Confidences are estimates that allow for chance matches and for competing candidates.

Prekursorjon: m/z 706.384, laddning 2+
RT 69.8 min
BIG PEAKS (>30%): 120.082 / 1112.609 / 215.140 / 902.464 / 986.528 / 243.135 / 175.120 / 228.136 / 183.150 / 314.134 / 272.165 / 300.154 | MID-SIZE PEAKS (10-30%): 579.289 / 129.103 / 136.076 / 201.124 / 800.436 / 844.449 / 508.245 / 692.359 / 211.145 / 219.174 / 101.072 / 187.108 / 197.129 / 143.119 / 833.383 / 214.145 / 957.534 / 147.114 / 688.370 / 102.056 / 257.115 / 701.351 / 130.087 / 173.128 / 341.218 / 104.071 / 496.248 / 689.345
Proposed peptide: (+27.99)-TGLPLSTYFSAVK
Match probability: 35%
Neutral mass: 1410.753 Da
Interpreted peaks:
y1+: 147.114
y8+: 902.464
y10+: 1112.609
b3+: 300.154
y1-H2O+: 129.103
y1-NH3+: 130.087
a1+: 102.056
a3+: 272.165
imm F: 120.082
imm Y: 136.076

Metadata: Source species: Homo sapiens. Experimental condition: material: kidney biopsy, formalin-fixed paraffin-embedded; clinical group: focal segmental glomerulosclerosis (children). The enzyme used for digestion was trypsin. Spectra were recorded on Q Exactive HF using HCD fragmentation.